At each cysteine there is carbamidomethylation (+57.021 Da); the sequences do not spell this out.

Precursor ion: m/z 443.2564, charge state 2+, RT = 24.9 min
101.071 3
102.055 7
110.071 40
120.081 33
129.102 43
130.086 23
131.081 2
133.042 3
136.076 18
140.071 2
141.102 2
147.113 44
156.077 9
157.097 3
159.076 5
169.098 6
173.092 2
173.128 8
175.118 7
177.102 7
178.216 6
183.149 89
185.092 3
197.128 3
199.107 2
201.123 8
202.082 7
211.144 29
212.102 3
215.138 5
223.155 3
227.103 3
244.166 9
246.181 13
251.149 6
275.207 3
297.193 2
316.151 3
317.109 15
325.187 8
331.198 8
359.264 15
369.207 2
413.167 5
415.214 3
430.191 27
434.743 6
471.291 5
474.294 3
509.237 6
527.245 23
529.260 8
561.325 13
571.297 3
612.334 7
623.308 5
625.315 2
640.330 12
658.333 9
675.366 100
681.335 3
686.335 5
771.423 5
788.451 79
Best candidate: PLNSDLVK, firm
Chemical formula: C39H68N10O13
Explained intensity: 69%
Bonds covered: 7 of 7
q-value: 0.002
Precursor neutral mass: 884.498 Da
Peptide ends: one end was not made by the enzyme
Order not shown by the fragments: none
Matched peaks: y(1)-H2O (129.102); y(1)-NH3 (130.086); y(1) (147.113); a(2) (183.149); internal-NS (202.082); b(2) (211.144); y(2) (246.181); a(3) (297.193); internal-SDL (316.151); internal-NSD (317.109); b(3) (325.187); y(3) (359.264); internal-SDLV (415.214); internal-LNSD (430.191); prec-NH3^2 (434.743); y(4) (474.294); b(5)-H2O (509.237); b(5) (527.245); y(5) (561.325); a(6) (612.334); b(6)-NH3 (623.308); b(6) (640.330); y(6) (675.366); y(7)-NH3 (771.423); y(7) (788.451)

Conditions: Recorded for this sample: run type: standard; material: synthetic tryptic peptide pool. Instrument and fragmentation method: Orbitrap Fusion ETD, HCD. The peptides are synthetic standards.